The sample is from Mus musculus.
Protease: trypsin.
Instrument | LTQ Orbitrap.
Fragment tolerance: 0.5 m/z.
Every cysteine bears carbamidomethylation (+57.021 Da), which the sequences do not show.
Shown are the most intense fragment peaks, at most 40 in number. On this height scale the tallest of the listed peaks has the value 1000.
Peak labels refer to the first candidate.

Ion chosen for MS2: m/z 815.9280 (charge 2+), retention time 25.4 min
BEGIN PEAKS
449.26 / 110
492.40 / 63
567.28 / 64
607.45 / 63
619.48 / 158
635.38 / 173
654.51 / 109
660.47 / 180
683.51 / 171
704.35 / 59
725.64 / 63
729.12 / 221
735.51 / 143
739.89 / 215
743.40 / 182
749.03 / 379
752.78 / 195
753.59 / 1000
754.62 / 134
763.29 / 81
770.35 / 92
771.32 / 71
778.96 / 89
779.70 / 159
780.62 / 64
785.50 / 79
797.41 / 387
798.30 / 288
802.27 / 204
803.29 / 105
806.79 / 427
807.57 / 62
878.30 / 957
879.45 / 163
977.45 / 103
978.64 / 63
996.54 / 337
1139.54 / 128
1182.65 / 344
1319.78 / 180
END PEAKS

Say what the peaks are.
492.40 (y4), 654.51 (y5 +R[Label:13C(6)]), 753.59 (y6 +V), 996.54 (y9 +GAD), 1182.65 (y10 +W), 1319.78 (y11 +H), 660.47 (y11^2), 729.12 (y12^2 +H), 449.26 (b4), 635.38 (b5 +W), 763.29 (b7 +GA), 878.30 (b8 +D), 977.45 (b9 +V), 1139.54 (b10 +R[Label:13C(6)]), 683.51 (b12^2 +PE), 739.89 (b13^2 +L), 735.51 (y6-18), 607.45 (a5), 806.79 (precursor-18^2), 754.62 (y6+i), 879.45 (b8+i)

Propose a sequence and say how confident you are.
SSHHWGADVR[Label:13C(6)]PELK[Label:13C(6)]
Chance of being right: 99%

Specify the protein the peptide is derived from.
Stearoyl-CoA desaturase 2 (Scd2, P13011), residues 37 to 50.